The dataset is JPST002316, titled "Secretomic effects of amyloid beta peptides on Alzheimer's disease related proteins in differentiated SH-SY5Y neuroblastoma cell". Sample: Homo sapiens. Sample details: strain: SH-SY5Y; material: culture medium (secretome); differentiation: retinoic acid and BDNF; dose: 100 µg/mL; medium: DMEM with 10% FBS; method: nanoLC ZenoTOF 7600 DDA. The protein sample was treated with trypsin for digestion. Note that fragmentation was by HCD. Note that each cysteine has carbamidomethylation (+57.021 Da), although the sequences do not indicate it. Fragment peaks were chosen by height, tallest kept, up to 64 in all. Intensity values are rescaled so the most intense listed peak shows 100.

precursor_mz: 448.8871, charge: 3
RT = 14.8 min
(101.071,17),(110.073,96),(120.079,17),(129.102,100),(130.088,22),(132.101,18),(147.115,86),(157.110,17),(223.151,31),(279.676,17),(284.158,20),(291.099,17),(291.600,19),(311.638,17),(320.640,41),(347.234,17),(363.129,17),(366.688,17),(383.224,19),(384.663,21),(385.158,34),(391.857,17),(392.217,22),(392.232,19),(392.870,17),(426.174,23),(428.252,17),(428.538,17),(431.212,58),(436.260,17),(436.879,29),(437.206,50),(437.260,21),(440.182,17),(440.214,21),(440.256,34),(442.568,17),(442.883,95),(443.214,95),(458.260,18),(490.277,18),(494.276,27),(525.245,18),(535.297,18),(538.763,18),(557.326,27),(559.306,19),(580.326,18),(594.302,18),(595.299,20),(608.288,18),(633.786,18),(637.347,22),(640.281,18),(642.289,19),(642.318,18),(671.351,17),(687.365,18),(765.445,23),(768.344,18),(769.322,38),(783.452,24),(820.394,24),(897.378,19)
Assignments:
y1 +K 147.115
y3 +TV 347.234
y7 820.394
b3 +(+26.02)-DFH 426.174
b4 +V 525.245
b5 +D 640.281
b5^2 320.640
b6 +E 769.322
b6^2 385.158
b7 +Q 897.378
y1-H2O 129.102
y1-NH3 130.088
y5-NH3 559.306
y6-H2O 687.365
b5-H2O^2 311.638
b7-H2O^2 440.182
prec-H2O^3 442.883
prec-NH3^3 443.214
imm(Q) 101.071
imm(H) 110.073
imm(F) 120.079
Plausible peptides:
  (+26.02)-DFHVDEQTTVK | 80%
Precursor neutral mass: 1343.639 Da